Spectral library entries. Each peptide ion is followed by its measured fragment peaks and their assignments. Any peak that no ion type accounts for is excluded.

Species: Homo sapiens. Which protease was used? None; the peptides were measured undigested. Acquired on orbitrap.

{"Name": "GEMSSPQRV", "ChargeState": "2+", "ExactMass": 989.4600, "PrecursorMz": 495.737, "mz": [70.066,72.082,84.045,102.056,104.053,118.087,159.077,185.093,187.072,191.085,201.070,219.080,226.120,274.188,288.101,293.670,306.110,318.114,382.218,387.133,393.704,394.196,405.144,469.252,482.274,486.732,499.301,568.319,586.332,655.355,673.364,786.394,804.405], "intensity": [6,9,3,7,64,2,39,2,60,7,1,9,5,4,5,3,1,5,1,1,1,2,2,1,9,1,78,12,55,4,100,3,55], "label": ["immonium P","immonium V","immonium E-H2O","immonium E","immonium M","y(1)","a(2)","internal SP","b(2)","internal MS-CO","internal MS-H2O","internal MS","internal PQ","y(2)","internal MSS-H2O","y(5)^2+","internal MSS","b(3)","internal PQR","b(4)-H2O","y(7)-H2O^2+","y(7)-NH3^2+","b(4)","internal SPQR","y(4)-NH3","precursor-H2O^2+","y(4)","y(5)-H2O","y(5)","y(6)-H2O","y(6)","y(7)-H2O","y(7)"]}
ID confidence: 0.99